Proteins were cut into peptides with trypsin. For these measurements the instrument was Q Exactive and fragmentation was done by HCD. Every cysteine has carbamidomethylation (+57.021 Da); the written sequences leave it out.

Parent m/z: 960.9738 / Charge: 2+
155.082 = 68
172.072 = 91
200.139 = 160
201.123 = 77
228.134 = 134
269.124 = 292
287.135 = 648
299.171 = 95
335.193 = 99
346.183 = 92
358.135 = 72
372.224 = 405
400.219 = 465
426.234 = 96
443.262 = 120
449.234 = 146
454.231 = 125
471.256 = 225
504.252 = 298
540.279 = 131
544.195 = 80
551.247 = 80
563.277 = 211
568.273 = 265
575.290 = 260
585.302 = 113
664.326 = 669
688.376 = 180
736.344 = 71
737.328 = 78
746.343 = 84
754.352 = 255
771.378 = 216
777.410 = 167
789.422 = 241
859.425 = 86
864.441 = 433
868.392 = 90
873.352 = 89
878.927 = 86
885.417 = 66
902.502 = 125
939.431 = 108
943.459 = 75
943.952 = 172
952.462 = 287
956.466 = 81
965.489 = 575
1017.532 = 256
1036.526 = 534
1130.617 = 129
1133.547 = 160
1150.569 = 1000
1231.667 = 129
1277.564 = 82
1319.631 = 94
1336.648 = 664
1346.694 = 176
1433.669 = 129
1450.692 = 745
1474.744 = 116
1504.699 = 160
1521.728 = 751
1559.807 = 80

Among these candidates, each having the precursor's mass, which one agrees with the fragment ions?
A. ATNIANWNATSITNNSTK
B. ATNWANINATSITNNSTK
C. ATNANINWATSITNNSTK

Answer A: ATNIANWNATSITNNSTK.

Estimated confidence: confident
Explained peaks:
* 1150.569 = y11
* 1521.728 = y14
* 1450.692 = y13
* 664.326 = y6
* 1336.648 = y12
* 287.135 = b3
* 965.489 = y9
* 1036.526 = y10
* 400.219 = b4
* 864.441 = y8
* 372.224 = a4
* 269.124 = b3-18
* 952.462 = precursor-17^2
* 568.273 = b6-17
* 754.352 = b7-17
* 471.256 = b5
* 771.378 = b7
* 563.277 = y5
* 777.410 = y7
* 200.139 = internal NI-28
* 1133.547 = y11-17
* 1504.699 = y14-17
* 449.234 = y4
* 228.134 = internal NI
* 1433.669 = y13-17
* 454.231 = b5-17
* 443.262 = a5
* 585.302 = b6
* 939.431 = b9-17
* 335.193 = y3
* 299.171 = internal NIA
* 1319.631 = y12-17
* 868.392 = b8-17
* 956.466 = b9
* 201.123 = internal SI
* 155.082 = b2-18
* 885.417 = b8